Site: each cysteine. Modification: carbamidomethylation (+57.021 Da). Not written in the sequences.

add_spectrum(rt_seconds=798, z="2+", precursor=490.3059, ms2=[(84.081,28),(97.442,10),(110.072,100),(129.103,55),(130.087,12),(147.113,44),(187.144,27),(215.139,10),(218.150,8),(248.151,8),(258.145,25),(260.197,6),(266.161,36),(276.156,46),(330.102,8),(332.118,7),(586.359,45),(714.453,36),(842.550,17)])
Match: HKKPLSAAK
Confidence in the match: 0.99
PTMs: none | Formula: C44H78N14O11 | Calculated monoisotopic mass: 978.5974 Da | Precursor error: -0.2 ppm | Explained intensity: 74% | Protein match: Sorbin and SH3 domain-containing protein 1 (Sorbs1, Q62417) | Position in protein: 509-517 | Species: Mus musculus | Precursor neutral mass: 978.597 Da | Order not fixed by the main ion series: P4-A7
Assignments:
Imm-K-NH3	84.081
Imm-H	110.072
y1-H2O	129.103
y1-NH3	130.087
y1	147.113
y2	218.150
b2-H2O	248.151
b2	266.161
y6	586.359
y7	714.453
y8	842.550

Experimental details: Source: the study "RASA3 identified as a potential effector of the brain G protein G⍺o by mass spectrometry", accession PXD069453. Taxonomy: Mus musculus. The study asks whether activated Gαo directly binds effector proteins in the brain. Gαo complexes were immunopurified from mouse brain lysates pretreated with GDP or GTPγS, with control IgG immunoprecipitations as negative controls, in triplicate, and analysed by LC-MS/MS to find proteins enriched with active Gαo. Recorded for this sample: material: whole brain lysate immunoprecipitate; treatment: anti-Gαo IP, GTPγS; dose: 100 µM nucleotide; extract: gel plug in-gel tryptic digest. The protein sample was treated with trypsin for digestion. Instrument for these spectra: Q Exactive Plus.